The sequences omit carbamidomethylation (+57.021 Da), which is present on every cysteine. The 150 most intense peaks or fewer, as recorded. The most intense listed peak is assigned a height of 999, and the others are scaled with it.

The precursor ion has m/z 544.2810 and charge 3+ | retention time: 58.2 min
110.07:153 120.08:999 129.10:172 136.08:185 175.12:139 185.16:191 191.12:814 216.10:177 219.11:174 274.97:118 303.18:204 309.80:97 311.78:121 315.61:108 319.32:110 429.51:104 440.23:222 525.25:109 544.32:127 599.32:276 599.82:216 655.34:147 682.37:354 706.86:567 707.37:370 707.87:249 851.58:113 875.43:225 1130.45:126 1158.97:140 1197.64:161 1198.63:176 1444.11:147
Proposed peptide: AFSQSSDLIK(gg)HQR (0.99)
PTMs: a diglycine remnant of ubiquitin on K10 | Elemental formula: C69H111N23O23 | Calculated mass: 1629.8223 Da | Explained intensity: 69% | Bonds covered: 6 of 12 | Source protein: Zinc finger protein 768 (ZNF768, Q9H5H4) | Location: 297-309 | Protein's organism: Homo sapiens
Explained peaks: 175.12 y1 | 303.18 y2 | 440.23 y3 | 682.37 y4 | 1197.64 y9 | 599.32 y9^2+ | 706.86 y11^2+ | 219.11 b2 | 191.12 a2 | 216.10 int SQ | 110.07 imm. H | 120.08 imm. F | 599.82 y9^2+ isotope | 707.37 y11^2+ isotope | 707.87 y11^2+ 2nd isotope | 1198.63 y9 isotope

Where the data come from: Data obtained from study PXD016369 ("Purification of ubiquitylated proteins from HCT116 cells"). Origin (species): Homo sapiens. Urea lysis with bortezomib; ubiquitylated proteins captured with biotinylated TR-TUBE and streptavidin beads, trypsin digestion, K-ε-GG antibody enrichment of di-Gly peptides, SDB/GC desalting; label-free LC-MS/MS on Q Exactive. Recorded for this sample: strain: HCT116; material: cells; health: colon carcinoma; treatment: untreated; dose: 0 M; time: 0 min; extract: di-Gly peptide enrichment of TUBE-captured ubiquitylated proteins. Peptides were generated by digestion with trypsin. The instrument used was Q Exactive.